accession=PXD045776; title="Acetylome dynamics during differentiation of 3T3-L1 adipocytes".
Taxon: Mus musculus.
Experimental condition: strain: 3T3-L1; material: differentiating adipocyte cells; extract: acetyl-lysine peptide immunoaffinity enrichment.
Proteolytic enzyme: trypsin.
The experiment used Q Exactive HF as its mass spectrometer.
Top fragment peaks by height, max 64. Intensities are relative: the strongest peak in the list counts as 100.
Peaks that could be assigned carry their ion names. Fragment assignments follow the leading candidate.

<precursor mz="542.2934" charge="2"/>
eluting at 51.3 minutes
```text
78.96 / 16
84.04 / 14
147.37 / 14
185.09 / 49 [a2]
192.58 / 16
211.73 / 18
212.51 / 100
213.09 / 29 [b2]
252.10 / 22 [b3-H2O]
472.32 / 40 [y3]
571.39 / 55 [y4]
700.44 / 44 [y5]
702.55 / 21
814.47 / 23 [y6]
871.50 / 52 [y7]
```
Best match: DPGNEVK(+56.03)LR (good)
Mods: propionylation on K7; Monoisotopic mass: 1082.5720 Da; Intensity explained: 61%; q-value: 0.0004; Protein match: Enoyl-CoA delta isomerase 2 (Eci2, Q9WUR2); Location: 54-62